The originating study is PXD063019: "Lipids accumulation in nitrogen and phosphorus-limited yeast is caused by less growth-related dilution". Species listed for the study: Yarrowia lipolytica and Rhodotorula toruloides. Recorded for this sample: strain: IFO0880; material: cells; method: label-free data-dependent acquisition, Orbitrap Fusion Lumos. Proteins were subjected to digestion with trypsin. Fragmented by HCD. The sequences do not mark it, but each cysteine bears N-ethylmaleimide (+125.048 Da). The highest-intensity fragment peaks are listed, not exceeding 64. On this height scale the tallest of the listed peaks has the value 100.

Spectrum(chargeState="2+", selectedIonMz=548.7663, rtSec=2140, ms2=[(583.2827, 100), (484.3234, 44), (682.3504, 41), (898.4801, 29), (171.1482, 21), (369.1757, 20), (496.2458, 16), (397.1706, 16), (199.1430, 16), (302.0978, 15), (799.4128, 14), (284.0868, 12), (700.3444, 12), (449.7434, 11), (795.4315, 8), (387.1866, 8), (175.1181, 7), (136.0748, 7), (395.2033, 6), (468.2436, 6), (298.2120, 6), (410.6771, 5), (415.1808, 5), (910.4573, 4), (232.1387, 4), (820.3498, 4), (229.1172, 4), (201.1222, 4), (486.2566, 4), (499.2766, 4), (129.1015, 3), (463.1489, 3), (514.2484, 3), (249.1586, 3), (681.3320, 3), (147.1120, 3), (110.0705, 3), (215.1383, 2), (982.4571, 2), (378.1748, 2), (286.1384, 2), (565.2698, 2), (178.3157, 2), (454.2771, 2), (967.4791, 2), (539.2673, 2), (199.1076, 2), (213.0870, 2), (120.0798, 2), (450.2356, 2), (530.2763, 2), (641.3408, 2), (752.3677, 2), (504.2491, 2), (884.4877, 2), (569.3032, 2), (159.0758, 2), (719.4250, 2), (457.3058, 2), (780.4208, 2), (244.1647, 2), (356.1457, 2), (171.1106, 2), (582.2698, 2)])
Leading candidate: EGDLVSTYGR
Estimated confidence: 99%
Other candidates: nothing close
Mods: none
Molecular formula: C46H73N13O18
Calculated mass: 1095.5197 Da
Matched intensity: 52%
Bond coverage: 9 of 9
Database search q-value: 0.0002
Measured neutral mass: 1095.518 Da
Residues whose order the peaks leave open: none
Explained peaks: 583.28 = y(5)+; 682.35 = y(6)+; 496.25 = y(4)+; 397.17 = b(4)-H2O+; 302.10 = b(3)+; 284.09 = b(3)-H2O+; 795.43 = y(7)+; 387.19 = a(4)+; 175.12 = y(1)+; 136.07 = Imm-Y; 395.20 = y(3)+; 415.18 = b(4)+; 910.46 = y(8)+; 232.14 = y(2)+; 229.12 = DL internal; 201.12 = DL-CO internal; 486.26 = a(5)+; 514.25 = b(5)+; 378.17 = y(3)-NH3+; 286.14 = GDL internal; 565.27 = y(5)-H2O+; 967.48 = y(9)+; 159.08 = a(2)+
Likely interfering peptide: VVVVMDHVAK, 2+, precursor 548.81. Ions: 147.11 = y(1)+; 199.14 = b(2)+; 298.21 = b(3)+; 454.28 = y(4)+; 569.30 = y(5)+; 700.34 = y(6)+; 799.41 = y(7)+; 898.48 = y(8)+